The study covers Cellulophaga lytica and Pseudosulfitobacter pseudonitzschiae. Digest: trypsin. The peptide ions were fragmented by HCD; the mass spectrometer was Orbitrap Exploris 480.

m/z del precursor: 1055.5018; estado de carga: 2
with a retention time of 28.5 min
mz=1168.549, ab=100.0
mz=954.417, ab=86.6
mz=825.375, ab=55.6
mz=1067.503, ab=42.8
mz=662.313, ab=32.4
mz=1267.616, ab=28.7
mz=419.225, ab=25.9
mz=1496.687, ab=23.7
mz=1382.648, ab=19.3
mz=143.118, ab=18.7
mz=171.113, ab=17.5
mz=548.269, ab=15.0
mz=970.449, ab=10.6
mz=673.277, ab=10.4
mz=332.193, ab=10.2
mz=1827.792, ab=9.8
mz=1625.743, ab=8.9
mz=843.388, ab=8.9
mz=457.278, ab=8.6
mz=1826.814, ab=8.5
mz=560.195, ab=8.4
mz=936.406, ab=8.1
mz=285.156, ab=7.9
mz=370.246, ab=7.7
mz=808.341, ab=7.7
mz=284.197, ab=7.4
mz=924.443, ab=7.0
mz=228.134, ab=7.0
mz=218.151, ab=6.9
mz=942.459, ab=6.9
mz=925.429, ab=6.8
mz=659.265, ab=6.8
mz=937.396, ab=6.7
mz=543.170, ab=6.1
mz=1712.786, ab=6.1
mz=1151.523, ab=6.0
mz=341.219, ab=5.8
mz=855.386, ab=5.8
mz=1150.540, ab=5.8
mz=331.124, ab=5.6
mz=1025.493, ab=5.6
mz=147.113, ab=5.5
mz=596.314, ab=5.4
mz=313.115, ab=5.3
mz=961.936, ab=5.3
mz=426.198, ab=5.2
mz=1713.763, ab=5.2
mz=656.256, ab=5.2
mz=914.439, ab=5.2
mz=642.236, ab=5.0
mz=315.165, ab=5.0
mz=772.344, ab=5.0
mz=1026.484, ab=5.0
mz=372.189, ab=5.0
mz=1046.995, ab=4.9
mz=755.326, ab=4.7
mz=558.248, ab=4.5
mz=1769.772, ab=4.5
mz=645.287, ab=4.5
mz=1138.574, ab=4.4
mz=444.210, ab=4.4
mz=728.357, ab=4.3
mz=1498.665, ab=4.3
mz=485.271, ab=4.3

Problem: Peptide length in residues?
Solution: 20 residues.

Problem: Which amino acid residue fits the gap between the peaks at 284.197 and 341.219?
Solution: That is a gap of 57.022, so it matches glycine (G) (residue mass 57.021).

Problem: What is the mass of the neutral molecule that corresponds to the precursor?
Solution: 2108.989 Da, where the mass equals 2 times (m/z − 1.00728).

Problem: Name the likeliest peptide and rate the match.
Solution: GILGGSENDVTIEYNESNAK
Confidence in the match: 99%

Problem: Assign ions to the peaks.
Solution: y_10 = 1168.549; y_8 = 954.417; y_7 = 825.375; y_9 = 1067.503; y_6 = 662.313; y_11 = 1267.616; y_4 = 419.225; y_13 = 1496.687; y_12 = 1382.648; a_2 = 143.118; b_2 = 171.113; y_5 = 548.269; y_18 2+ = 970.449; y_3 = 332.193; y_14 = 1625.743; b_9 = 843.388; a_6 = 457.278; y_17 = 1826.814; y_8-H2O = 936.406; y_7-NH3 = 808.341; b_3 = 284.197; b_10-H2O = 924.443; int LGG = 228.134; y_2 = 218.151; b_10 = 942.459; b_10-NH3 = 925.429; y_8-NH3 = 937.396; y_10-NH3 = 1151.523; b_4 = 341.219; y_10-H2O = 1150.540; int SEN = 331.124; b_11-H2O = 1025.493; y_1 = 147.113; int SEN-H2O = 313.115; y_18-NH3 2+ = 961.936; y_3-NH3 = 315.165; b_11-NH3 = 1026.484; precursor-NH3 2+ = 1046.995; y_16 = 1769.772; y_6-NH3 = 645.287; b_12-H2O = 1138.574; b_8 = 728.357; b_6 = 485.271

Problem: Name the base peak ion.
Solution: The peak at m/z 1168.549 is y_10: the last 10 residues (TIEYNESNAK), charge 1+.

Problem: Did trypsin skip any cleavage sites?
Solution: No, none.

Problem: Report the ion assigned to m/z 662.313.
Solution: m/z 662.313 represents y_6, namely the last 6 residues (NESNAK), charge 1+.